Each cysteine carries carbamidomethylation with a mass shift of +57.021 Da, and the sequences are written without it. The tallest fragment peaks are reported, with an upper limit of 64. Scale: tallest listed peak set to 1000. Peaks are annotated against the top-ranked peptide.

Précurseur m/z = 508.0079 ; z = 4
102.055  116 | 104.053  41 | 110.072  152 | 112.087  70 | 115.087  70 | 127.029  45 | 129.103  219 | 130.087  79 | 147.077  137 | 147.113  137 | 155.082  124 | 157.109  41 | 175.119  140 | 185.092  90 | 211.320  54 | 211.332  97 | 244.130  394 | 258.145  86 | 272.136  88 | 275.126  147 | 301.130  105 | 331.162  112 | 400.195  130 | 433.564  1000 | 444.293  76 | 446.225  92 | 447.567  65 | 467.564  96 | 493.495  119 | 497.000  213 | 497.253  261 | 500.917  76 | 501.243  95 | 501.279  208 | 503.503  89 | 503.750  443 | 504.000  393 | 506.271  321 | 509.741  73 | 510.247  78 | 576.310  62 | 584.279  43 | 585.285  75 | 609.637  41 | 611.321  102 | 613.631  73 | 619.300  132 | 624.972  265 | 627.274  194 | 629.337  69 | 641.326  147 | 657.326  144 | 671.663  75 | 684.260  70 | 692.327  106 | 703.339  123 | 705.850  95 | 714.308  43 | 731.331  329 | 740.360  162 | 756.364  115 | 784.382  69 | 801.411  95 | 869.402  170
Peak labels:
y1: 175.12
y4: 501.28
y5: 629.34
y8^2: 506.27
y10^3: 433.56
y15^3: 624.97
b2: 272.14
b3: 400.20
b4: 501.24
b6: 731.33
b8^2: 509.74
b11^3: 467.56
b12^3: 510.25
b14^3: 585.29
y1-H2O: 157.11
y5-H2O: 611.32
y10-NH3^2: 641.33
y11-NH3^2: 705.85
b5-H2O: 584.28
b6-NH3: 714.31
b11-NH3^2: 692.33
a6: 703.34
parent-H2O^4: 503.50
parent-NH3^4: 503.75
int(QTT): 331.16
imm(E): 102.06
imm(M): 104.05
imm(R-NH3): 112.09
parent-NH3^4 iso1: 504.00
Matches:
  RN[+0.9840]QTTEMRPERQPQTR | 0.90
  RNQ[+0.9840]TTEMRPERQPQTR | 0.10
Mods: deamidation on N2; Molecular formula: C80H137N31O29S; Intensity explained: 54%; Source protein: Cornulin (CRNN, Q9UBG3); Residues: 200-215; Neutral mass: 2028.002 Da

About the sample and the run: Organism: Homo sapiens. The peptides come from proteins digested with trypsin. Fragmentation mode: HCD.